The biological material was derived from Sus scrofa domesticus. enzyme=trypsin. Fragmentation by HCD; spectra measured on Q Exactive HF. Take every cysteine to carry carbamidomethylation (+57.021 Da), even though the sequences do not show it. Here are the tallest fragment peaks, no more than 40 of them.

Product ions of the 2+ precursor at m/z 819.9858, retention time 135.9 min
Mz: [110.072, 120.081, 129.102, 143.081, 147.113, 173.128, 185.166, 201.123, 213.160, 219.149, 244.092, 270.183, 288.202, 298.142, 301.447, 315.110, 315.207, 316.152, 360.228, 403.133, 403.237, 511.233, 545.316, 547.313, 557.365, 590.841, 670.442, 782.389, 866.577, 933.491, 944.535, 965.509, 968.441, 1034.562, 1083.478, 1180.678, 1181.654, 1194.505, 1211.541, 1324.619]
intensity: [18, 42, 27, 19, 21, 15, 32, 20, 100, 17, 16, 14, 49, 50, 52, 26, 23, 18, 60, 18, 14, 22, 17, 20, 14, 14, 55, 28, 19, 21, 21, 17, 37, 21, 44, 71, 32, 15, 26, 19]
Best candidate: IVFVPGCPVPLTIVK, good
Modifications: only the fixed ones | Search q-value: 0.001 | Order not shown by the fragments: I1-V2, P5-C7, P8-V14
Annotation:
immonium F	120.08
y1-H2O	129.10
y1	147.11
a2	185.17
b2	213.16
internal-PGC	315.11
b3	360.23
internal-PGCPV	511.23
y11++	590.84
y8	866.58
y11	1180.68
Apparently also in the isolation window: DSLLQDGEFTMDLR (2+), giving y2 288.20, b3 316.15, y6 782.39, y9 1083.48, y10 1211.54, y11 1324.62